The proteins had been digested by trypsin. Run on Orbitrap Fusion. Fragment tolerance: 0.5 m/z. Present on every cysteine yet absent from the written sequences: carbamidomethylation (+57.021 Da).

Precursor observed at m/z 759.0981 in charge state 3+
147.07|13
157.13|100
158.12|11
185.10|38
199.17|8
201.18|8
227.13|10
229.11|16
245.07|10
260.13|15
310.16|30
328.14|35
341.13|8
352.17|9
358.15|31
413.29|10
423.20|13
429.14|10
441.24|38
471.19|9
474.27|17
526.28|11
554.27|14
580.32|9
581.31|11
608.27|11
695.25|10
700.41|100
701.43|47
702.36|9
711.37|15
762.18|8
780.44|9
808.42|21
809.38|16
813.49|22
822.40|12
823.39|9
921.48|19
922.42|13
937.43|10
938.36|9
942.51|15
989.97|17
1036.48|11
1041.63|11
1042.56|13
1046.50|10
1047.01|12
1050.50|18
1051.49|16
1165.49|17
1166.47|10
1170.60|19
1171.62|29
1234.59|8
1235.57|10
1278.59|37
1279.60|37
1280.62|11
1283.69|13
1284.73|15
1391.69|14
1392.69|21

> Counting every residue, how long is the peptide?
Peptide length = 20 residues.

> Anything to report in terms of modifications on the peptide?
No, there is none to report.

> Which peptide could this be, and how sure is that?
AIIDELVTHLEVEIPETLIK, 99%

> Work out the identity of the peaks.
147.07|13 [y1]
157.13|100 [a2]
158.12|11 [n/a]
185.10|38 [b2]
199.17|8 [n/a]
201.18|8 [n/a]
227.13|10 [n/a]
229.11|16 [n/a]
245.07|10 [n/a]
260.13|15 [y2]
310.16|30 [n/a]
328.14|35 [b6++]
341.13|8 [n/a]
352.17|9 [n/a]
358.15|31 [n/a]
413.29|10 [b4]
423.20|13 [n/a]
429.14|10 [n/a]
441.24|38 [n/a]
471.19|9 [n/a]
474.27|17 [y4]
526.28|11 [n/a]
554.27|14 [n/a]
580.32|9 [n/a]
581.31|11 [n/a]
608.27|11 [n/a]
695.25|10 [n/a]
700.41|100 [y6]
701.43|47 [y6 M+1]
702.36|9 [n/a]
711.37|15 [y12++]
762.18|8 [n/a]
780.44|9 [n/a]
808.42|21 [n/a]
809.38|16 [n/a]
813.49|22 [y7]
822.40|12 [n/a]
823.39|9 [n/a]
921.48|19 [n/a]
922.42|13 [n/a]
937.43|10 [n/a]
938.36|9 [n/a]
942.51|15 [y8]
989.97|17 [n/a]
1036.48|11 [n/a]
1041.63|11 [y9]
1042.56|13 [n/a]
1046.50|10 [n/a]
1047.01|12 [n/a]
1050.50|18 [n/a]
1051.49|16 [n/a]
1165.49|17 [n/a]
1166.47|10 [n/a]
1170.60|19 [y10]
1171.62|29 [n/a]
1234.59|8 [b11]
1235.57|10 [n/a]
1278.59|37 [n/a]
1279.60|37 [n/a]
1280.62|11 [n/a]
1283.69|13 [y11]
1284.73|15 [n/a]
1391.69|14 [n/a]
1392.69|21 [n/a]

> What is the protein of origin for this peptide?
Trigger factor (tig, Q118P4), residues 303 to 322.

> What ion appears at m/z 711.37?
m/z 711.37 is due to y12++, that is, the last 12 residues (HLEVEIPETLIK), charge 2+.

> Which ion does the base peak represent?
At m/z 700.41: y6, corresponding to the last 6 residues (PETLIK), charge 1+.

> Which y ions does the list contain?
y1, y2, y4, y6, y7, y8, y9, y10, y11 and y12.